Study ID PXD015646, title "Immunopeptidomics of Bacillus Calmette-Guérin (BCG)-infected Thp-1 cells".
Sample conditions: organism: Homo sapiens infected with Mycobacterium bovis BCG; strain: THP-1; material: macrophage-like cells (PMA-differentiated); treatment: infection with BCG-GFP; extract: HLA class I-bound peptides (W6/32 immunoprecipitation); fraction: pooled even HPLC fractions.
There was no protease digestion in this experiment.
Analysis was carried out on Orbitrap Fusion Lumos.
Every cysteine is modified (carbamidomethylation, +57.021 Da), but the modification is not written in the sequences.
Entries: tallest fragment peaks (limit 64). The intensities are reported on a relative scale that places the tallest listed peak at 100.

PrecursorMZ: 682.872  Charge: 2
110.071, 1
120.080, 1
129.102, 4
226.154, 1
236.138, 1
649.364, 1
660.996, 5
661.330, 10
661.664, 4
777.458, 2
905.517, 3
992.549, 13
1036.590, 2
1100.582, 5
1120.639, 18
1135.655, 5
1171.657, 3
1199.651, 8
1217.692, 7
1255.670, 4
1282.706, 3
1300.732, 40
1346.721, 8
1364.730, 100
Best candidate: M[Oxidation]PKSQKLRDVF (confidence 0.99)
Molecular formula: C60H101N17O17S
Calculated monoisotopic mass: 1363.7282 Da
Bonds covered: 8 of 10
Protein match: 1-phosphatidylinositol 4,5-bisphosphate phosphodiesterase beta-2 (PLCB2, Q00722)
Measured neutral mass: 1363.729 Da
Explained peaks:
110.071, 1 [none]
120.080, 1 [imm. F]
129.102, 4 [none]
226.154, 1 [none]
236.138, 1 [none]
649.364, 1 [y(5)]
660.996, 5 [none]
661.330, 10 [none]
661.664, 4 [none]
777.458, 2 [y(6)]
905.517, 3 [y(7)]
992.549, 13 [y(8)]
1036.590, 2 [b(9)-CH4SO]
1100.582, 5 [b(9)]
1120.639, 18 [y(9)]
1135.655, 5 [b(10)-CH4SO]
1171.657, 3 [a(10)]
1199.651, 8 [b(10)]
1217.692, 7 [y(10)]
1255.670, 4 [none]
1282.706, 3 [none]
1300.732, 40 [none]
1346.721, 8 [none]
1364.730, 100 [prec]